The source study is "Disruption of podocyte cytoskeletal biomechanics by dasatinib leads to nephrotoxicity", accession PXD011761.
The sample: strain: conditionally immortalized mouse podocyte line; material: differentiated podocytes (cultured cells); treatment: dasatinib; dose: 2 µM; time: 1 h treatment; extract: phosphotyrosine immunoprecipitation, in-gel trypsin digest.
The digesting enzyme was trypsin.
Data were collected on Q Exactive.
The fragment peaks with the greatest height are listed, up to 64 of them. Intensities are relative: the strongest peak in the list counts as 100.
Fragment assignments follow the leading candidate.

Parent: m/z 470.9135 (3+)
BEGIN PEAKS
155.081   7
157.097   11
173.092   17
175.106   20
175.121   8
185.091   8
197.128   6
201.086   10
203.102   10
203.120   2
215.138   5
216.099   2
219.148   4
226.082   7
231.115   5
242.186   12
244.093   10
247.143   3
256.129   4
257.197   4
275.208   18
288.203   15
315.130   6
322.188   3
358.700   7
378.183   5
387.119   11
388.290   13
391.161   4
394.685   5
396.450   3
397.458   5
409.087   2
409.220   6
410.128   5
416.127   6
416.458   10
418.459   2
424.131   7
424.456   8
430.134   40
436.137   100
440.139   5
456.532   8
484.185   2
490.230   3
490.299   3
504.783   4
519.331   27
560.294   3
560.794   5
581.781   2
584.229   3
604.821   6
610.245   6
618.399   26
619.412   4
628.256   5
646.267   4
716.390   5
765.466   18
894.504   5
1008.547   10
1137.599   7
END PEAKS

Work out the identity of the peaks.
275.21: y2, 388.29: y3, 519.33: y4, 618.40: y5, 765.47: y6, 894.50: y7, 1008.55: y8, 504.78: y8++, 1137.60: y9, 604.82: y10++, 203.10: b2, 646.27: b6, 257.20: y2-H2O, 560.29: y9-H2O++, 560.79: y9-NH3++, 185.09: b2-H2O, 256.13: b3-H2O, 628.26: b6-H2O, 175.11: a2, 315.13: int(AEN), 378.18: int(FVM), 391.16: int(NEF), 490.23: int(NEFV)

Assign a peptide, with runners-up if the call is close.
TTAENEFVMLKK [high]

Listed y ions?
y2, y3, y4, y5, y6, y7, y8, y9 and y10.

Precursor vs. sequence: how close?
The calculated m/z is 470.9148, so the error is -2.7 ppm.

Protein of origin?
Keratin, type II cytoskeletal 5 (Krt5, Q922U2), residues 260 to 271 (other genes whose proteins hold it: 1).

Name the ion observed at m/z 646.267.
The ion at m/z 646.267 is b6, corresponding to the first 6 residues (TTAENE), charge 1+.